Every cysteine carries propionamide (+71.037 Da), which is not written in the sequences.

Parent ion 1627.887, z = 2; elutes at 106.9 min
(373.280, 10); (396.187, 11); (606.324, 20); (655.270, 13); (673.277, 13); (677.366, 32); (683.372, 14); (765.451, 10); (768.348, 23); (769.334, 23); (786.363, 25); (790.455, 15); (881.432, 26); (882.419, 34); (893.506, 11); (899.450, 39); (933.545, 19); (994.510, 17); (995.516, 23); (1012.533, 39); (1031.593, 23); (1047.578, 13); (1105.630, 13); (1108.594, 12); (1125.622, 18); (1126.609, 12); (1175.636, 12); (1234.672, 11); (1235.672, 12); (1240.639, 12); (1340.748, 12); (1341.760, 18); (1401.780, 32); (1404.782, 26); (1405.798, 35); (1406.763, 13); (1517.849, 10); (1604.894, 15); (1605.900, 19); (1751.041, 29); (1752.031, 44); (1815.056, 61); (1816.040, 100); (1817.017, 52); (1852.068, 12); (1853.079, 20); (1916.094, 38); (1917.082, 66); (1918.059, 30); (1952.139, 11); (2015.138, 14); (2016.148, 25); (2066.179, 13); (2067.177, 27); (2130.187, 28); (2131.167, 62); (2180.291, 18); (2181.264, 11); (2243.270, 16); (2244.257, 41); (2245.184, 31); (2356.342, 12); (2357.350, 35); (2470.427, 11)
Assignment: SENVQDLLLLDVTPLSLGIETAGGVM[Oxidation]TVLIK
Reliability: high
Modified residues: oxidation on M26
Formula: C144H248N34O48S
Calculated mass: 3253.7731 Da
Explained intensity: 57%
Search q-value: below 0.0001
Protein match: Heat shock cognate 71 kDa protein (HSPA8, P11142)
Protein positions: 385-415
Organism: Homo sapiens
Order not shown by the fragments: S1-D6, P14-L15, G18-I19, T21-A22, G23-V28, L29-K31
Peak assignments: 373.280 y(3), 933.545 y(9), 1105.630 y(11), 1234.672 y(12), 1404.782 y(14), 1517.849 y(15), 1604.894 y(16), 1815.056 y(18), 1916.094 y(19), 2015.138 y(20), 2130.187 y(21), 2243.270 y(22), 2356.342 y(23), 673.277 b(6), 786.363 b(7), 899.450 b(8), 1012.533 b(9), 1125.622 b(10), 1240.639 b(11), 1751.041 y(18)-64, 2066.179 y(21)-64, 1340.748 y(26)-17(2+), 655.270 b(6)-18, 768.348 b(7)-18, 769.334 b(7)-17, 881.432 b(8)-18, 882.419 b(8)-17, 994.510 b(9)-18, 995.516 b(9)-17, 1108.594 b(10)-17, 1235.672 y(12) isotope, 1605.900 y(16) isotope, 1752.031 y(18)-64 isotope, 1917.082 y(19) isotope, 2016.148 y(20) isotope, 2067.177 y(21)-64 isotope, 2244.257 y(22) isotope

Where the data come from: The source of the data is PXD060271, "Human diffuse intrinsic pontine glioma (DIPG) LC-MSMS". Organism: Homo sapiens. The proteins underwent trypsin digestion. Instrument and fragmentation method: Q Exactive HF, HCD.